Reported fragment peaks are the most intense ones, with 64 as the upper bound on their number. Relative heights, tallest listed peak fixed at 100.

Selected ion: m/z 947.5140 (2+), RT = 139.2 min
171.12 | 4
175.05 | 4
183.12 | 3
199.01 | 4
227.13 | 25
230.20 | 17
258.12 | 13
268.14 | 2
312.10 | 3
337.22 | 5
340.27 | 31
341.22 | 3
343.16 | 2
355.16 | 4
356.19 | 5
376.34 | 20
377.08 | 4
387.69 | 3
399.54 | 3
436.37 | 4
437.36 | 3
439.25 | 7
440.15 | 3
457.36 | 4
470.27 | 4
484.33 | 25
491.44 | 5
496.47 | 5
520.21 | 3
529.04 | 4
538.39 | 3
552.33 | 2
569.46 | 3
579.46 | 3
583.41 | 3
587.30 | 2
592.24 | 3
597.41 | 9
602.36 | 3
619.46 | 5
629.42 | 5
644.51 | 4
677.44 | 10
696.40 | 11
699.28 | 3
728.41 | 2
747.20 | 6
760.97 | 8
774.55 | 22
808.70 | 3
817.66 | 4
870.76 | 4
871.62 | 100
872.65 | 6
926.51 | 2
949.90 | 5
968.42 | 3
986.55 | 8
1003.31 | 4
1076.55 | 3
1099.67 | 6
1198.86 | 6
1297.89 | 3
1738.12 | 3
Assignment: [Acetyl]-AGSPELVVLDPPWDK[TMT6plex] 99%
Molecular formula: C85[13C]4H137N18[15N]O26
Bond coverage: 13 of 14
From protein: Kinetochore-associated protein NSL1 homolog (NSL1, Q96IY1)
Organism: Homo sapiens
Measured neutral mass: 1893.013 Da
Residues whose order the peaks leave open: A1-G2
Assignments:
171.12 | 4 (b2)
175.05 | 4 (?)
183.12 | 3 (?)
199.01 | 4 (?)
227.13 | 25 (?)
230.20 | 17 (a3)
258.12 | 13 (b3)
268.14 | 2 (?)
312.10 | 3 (?)
337.22 | 5 (b4-H2O)
340.27 | 31 (?)
341.22 | 3 (?)
343.16 | 2 (?)
355.16 | 4 (b4)
356.19 | 5 (?)
376.34 | 20 (y1)
377.08 | 4 (?)
387.69 | 3 (?)
399.54 | 3 (?)
436.37 | 4 (?)
437.36 | 3 (?)
439.25 | 7 (?)
440.15 | 3 (?)
457.36 | 4 (?)
470.27 | 4 (?)
484.33 | 25 (b5)
491.44 | 5 (y2)
496.47 | 5 (?)
520.21 | 3 (?)
529.04 | 4 (?)
538.39 | 3 (?)
552.33 | 2 (?)
569.46 | 3 (a6)
579.46 | 3 (b6-H2O)
583.41 | 3 (?)
587.30 | 2 (?)
592.24 | 3 (?)
597.41 | 9 (b6)
602.36 | 3 (?)
619.46 | 5 (?)
629.42 | 5 (?)
644.51 | 4 (?)
677.44 | 10 (y3)
696.40 | 11 (b7)
699.28 | 3 (?)
728.41 | 2 (?)
747.20 | 6 (?)
760.97 | 8 (?)
774.55 | 22 (y4)
808.70 | 3 (?)
817.66 | 4 (?)
870.76 | 4 (?)
871.62 | 100 (y5)
872.65 | 6 (y5 iso1)
926.51 | 2 (?)
949.90 | 5 (?)
968.42 | 3 (?)
986.55 | 8 (y6)
1003.31 | 4 (?)
1076.55 | 3 (?)
1099.67 | 6 (y7)
1198.86 | 6 (y8)
1297.89 | 3 (y9)
1738.12 | 3 (?)

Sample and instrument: Organism(s): Homo sapiens. The proteins were cleaved with trypsin. Fragmentation was carried out by HCD, with Orbitrap Fusion as the instrument. The fragment scans are low resolution (about ±0.5 m/z).